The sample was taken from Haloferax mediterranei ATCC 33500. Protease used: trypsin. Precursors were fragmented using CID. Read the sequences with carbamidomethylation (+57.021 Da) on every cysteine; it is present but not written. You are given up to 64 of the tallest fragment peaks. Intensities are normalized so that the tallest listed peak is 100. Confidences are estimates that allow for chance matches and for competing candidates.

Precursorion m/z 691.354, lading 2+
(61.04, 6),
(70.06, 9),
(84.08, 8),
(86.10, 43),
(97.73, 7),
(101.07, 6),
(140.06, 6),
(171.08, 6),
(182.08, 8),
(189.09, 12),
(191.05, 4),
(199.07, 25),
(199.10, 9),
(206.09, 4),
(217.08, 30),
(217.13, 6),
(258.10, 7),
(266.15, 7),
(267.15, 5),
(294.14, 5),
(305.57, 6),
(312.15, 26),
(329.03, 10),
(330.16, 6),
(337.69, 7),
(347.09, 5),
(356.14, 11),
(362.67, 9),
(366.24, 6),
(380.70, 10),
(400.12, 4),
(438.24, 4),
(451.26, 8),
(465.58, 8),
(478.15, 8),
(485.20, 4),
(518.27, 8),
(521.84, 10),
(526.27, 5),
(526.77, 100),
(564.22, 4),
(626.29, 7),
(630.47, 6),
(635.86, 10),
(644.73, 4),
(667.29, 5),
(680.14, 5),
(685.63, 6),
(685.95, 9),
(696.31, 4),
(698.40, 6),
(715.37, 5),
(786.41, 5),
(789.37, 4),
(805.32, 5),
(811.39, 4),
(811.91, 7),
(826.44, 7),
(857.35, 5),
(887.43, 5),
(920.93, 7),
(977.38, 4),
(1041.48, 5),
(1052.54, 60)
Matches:
  ESIPEEFVLYR | high
PTMs: none | Chemical formula: C64H96N14O20 | Share of listed intensity explained: 52% | Bonds covered: 4 of 10 | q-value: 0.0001 | Protein match: DUF7847 domain-containing protein (HFX_2200, I3R6M9) | Organism: Haloferax mediterranei | Stretches of unproven order: E1-S2, P4-E5, E6-V8, L9-R11
Labelled peaks: 70.06 [immonium P], 86.10 [immonium L/I], 189.09 [a2], 199.07 [b2-H2O], 217.08 [b2], 312.15 [b3-H2O], 330.16 [b3], 356.14 [internal PEE], 451.26 [y3], 526.77 [y8²⁺], 667.29 [b6-H2O], 715.37 [internal PEEFVL], 826.44 [y6], 1052.54 [y8]